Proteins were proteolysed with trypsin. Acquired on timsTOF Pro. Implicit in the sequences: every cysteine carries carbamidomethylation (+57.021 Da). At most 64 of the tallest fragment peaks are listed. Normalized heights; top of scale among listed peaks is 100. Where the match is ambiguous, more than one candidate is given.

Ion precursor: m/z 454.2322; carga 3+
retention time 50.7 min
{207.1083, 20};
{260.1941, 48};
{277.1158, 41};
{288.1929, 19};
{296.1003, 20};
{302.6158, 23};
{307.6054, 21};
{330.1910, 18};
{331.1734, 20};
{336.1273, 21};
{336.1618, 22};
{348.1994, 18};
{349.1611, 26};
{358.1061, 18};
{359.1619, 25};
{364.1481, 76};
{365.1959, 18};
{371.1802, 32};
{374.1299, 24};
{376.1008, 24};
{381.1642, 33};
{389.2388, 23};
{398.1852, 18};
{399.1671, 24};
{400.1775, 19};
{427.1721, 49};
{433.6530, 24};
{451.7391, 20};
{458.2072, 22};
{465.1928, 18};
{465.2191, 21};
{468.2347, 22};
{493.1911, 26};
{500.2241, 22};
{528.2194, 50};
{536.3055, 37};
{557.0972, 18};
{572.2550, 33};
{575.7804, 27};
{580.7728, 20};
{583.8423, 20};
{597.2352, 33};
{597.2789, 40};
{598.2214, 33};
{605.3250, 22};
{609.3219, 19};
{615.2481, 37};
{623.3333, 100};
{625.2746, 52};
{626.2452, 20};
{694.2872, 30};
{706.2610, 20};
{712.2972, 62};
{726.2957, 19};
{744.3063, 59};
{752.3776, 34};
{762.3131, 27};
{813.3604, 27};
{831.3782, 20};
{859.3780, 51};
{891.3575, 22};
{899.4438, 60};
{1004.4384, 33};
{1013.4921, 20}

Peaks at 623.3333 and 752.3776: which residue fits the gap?
The gap amounts to 129.0443; the matching residue is glutamate (E) at residue mass 129.0426.

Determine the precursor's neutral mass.
By the relation M = (m/z − 1.00728) × 3, M is 1359.675 Da.

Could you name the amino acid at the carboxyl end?
Lysine, symbol K.

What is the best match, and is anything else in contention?
IPHNFESFEIK
Estimated confidence: very strong, 99%
Close rivals: none close

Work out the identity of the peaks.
[(260.1941, "y2"), (330.1910, "b3-H2O"), (348.1994, "b3"), (349.1611, "internal PHN"), (364.1481, "internal FES"), (389.2388, "y3"), (493.1911, "internal ESFE"), (528.2194, "internal HNFE"), (536.3055, "y4"), (575.7804, "y9++"), (605.3250, "y5-H2O"), (609.3219, "b5"), (623.3333, "y5"), (712.2972, "internal PHNFES"), (752.3776, "y6"), (899.4438, "y7"), (1013.4921, "y8")]